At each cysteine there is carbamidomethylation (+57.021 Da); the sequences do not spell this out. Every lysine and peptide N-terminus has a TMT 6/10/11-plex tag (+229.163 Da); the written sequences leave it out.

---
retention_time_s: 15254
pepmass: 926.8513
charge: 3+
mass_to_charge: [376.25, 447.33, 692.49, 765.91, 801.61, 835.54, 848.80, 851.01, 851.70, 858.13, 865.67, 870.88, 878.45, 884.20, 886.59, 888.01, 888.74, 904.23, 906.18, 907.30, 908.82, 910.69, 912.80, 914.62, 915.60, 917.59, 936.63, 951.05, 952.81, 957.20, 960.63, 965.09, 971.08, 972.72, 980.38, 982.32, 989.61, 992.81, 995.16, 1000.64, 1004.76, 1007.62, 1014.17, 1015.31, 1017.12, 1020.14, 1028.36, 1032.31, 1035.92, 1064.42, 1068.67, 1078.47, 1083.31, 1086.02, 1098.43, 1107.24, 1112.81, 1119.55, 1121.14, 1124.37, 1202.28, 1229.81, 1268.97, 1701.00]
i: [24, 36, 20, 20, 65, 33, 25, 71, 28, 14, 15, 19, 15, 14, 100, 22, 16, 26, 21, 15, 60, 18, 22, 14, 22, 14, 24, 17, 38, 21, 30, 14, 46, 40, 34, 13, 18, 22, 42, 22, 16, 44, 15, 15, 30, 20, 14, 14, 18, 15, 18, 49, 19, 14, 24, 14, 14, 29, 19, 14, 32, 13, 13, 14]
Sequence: FVPLPVSVSVEFAVAATDCIAK, strong
Monoisotopic mass: 2777.5443 Da | Intensity explained: 36% | Cleavages seen: 10 of 21 | Organism: Bos taurus | Observed mass: 2777.532 Da | Order taken from the database: F1-V8, S9-E11, D18-I20
Fragment annotation:
mz,ion
376.25,y1
447.33,y2
692.49,b11(2+)
765.91,b12(2+)
801.61,b13(2+)
835.54,y5
851.01,b14(2+)
886.59,b15(2+)
936.63,y6
972.72,b17(2+)
989.61,y7-H2O or y17-H2O(2+)
1007.62,y7
1068.67,b8
1078.47,y8
1701.00,b14

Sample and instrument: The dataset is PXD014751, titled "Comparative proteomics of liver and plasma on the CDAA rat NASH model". The sample was taken from Rattus norvegicus. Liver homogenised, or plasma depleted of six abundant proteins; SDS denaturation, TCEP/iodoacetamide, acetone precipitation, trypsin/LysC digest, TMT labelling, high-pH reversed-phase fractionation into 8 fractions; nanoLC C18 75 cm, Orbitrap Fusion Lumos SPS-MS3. Recorded for this sample: strain: Han Wistar (RjHan:WI); time: 12 weeks on diet; diet: CDAA and CSAA animals mixed in one TMT plex. Enzyme: trypsin. Acquisition details: instrument Orbitrap Fusion Lumos, fragmentation CID. Fragment m/z values are accurate only to about 0.5.